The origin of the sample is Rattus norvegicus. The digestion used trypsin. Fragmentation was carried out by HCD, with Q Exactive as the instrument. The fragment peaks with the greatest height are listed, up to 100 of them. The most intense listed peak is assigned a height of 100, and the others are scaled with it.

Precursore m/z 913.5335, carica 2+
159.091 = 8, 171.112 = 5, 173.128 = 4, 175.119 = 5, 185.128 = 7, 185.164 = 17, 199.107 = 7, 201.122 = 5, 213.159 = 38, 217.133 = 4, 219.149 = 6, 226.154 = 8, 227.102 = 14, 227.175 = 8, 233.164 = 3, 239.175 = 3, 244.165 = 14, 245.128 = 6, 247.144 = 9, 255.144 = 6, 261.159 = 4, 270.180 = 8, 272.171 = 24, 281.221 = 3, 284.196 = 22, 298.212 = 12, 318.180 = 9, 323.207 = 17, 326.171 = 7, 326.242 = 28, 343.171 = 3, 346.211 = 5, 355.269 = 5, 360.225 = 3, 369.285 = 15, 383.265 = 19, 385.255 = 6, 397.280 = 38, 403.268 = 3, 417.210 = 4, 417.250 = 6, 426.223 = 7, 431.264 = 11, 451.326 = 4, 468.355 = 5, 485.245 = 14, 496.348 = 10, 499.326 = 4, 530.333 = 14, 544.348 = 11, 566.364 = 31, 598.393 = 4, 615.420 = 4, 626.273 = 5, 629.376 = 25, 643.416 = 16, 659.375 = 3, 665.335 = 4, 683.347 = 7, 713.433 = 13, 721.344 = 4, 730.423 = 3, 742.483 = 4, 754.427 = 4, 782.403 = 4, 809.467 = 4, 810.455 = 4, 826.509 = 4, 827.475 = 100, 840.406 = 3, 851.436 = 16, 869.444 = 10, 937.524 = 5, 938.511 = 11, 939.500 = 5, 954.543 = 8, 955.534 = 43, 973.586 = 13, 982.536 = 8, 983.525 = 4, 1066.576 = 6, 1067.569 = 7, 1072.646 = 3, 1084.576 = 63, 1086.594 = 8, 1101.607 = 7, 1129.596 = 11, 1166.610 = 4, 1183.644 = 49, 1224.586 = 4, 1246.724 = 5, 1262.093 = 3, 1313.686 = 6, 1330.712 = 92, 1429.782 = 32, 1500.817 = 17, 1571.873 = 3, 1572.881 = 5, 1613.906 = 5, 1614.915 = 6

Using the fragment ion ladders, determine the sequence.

Taking the precursor at m/z 913.5335 with its charge of 2+, we get a neutral mass of 1825.052 Da.

y ladder as read from the C-terminus, with water plus a proton (19.018) as the base:
y1 175.119: +156.101 = R
y2 272.171: +97.052 = P
y3 385.255: +113.084 = L/I
y5 629.376: +244.121 = possibly F + P, or L/I + M (order not shown)
y6 730.423: +101.047 = T
y7 827.475: +97.052 = P
y8 955.534: +128.059 = Q
y9 1084.576: +129.042 = E
y10 1183.644: +99.068 = V
y11 1330.712: +147.068 = F
y12 1429.782: +99.070 = V
y13 1500.817: +71.035 = A
y14 1613.906: +113.089 = L/I
Last y ion to whole peptide (MH+): 212.15 = possibly L/I + V (order not shown)

The b series is read from the N-terminus and starts from a proton (1.007):
b2 213.159: +212.152 = possibly L/I + V (order not shown)
b3 326.242: +113.083 = L/I
b4 397.280: +71.038 = A
b5 496.348: +99.068 = V
b6 643.416: +147.068 = F
b7 742.483: +99.067 = V

These singly charged ions give only part of the sequence: {212.152}LAVFVEQPT{244.121}LPR. I and L are not distinguished.

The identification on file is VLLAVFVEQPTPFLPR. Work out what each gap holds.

VL accounts for the 212.152 gap (calc. 212.152).
PF accounts for the 244.121 gap (calc. 244.121).
The peptide's calculated mass is 1825.050 Da.

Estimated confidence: 0.99
Marked peaks:
175.12  y1
272.17  y2
385.26  y3
629.38  y5
730.42  y6
827.48  y7
955.53  y8
1084.58  y9
1183.64  y10
1330.71  y11
1429.78  y12
1500.82  y13
1613.91  y14
213.16  b2
326.24  b3
397.28  b4
496.35  b5
643.42  b6
742.48  b7
255.14  y2-NH3
809.47  y7-H2O
810.46  y7-NH3
937.52  y8-H2O
938.51  y8-NH3
1166.61  y10-NH3
1313.69  y11-NH3
185.16  a2
369.29  a4
468.36  a5
615.42  a6
171.11  internal AV
185.13  internal LA
199.11  internal PT
217.13  internal PF-CO
219.15  internal VF-CO
227.18  internal LL
233.16  internal FL-CO
245.13  internal PF
247.14  internal VF
261.16  internal FL
284.20  internal LAV
298.21  internal LLA
318.18  internal AVF
346.21  internal VFV
417.25  internal AVFV
431.26  internal LAVF
1614.92  y14 isotope